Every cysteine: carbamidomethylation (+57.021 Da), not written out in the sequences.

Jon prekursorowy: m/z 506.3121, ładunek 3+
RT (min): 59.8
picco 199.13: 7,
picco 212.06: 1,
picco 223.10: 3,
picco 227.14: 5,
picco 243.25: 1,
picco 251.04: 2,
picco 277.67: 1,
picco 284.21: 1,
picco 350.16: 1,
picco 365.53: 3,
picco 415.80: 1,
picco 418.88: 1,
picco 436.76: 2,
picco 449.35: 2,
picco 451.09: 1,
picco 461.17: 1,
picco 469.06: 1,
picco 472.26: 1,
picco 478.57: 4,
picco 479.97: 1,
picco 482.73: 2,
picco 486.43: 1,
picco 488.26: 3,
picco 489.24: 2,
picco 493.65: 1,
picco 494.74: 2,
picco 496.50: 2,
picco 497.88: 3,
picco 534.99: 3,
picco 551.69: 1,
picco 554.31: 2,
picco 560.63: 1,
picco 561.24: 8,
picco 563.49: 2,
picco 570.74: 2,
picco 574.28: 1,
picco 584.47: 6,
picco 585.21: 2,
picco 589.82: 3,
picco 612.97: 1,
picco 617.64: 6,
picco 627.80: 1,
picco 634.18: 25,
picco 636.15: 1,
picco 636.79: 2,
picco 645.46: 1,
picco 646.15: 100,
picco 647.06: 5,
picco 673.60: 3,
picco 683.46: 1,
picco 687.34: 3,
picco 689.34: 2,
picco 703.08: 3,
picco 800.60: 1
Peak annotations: 227.14 b2; 561.24 y9(2+); 617.64 y10(2+); 646.15 y11(2+)
Candidate: LIGIEVPHKLLER
Match confidence: fairly confident, 90%
Next best: none found
Modifications: none
Mass error: +0.5 ppm
Bond coverage: 3 of 12
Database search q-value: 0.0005
Protein: Sarcalumenin (Srl, Q7TQ48)

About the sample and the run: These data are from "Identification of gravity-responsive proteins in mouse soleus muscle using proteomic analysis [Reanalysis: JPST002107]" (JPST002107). Taxonomy: Mus musculus. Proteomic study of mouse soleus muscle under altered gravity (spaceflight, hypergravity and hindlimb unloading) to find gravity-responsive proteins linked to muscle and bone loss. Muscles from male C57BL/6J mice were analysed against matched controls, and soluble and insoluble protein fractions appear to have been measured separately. Conditions of this sample: strain: C57BL/6J; material: soleus muscle; treatment: hindlimb unloading. Digestion protease: trypsin. MS/MS acquired on LTQ Orbitrap Elite. MS2 resolution: low (0.5 m/z tolerance).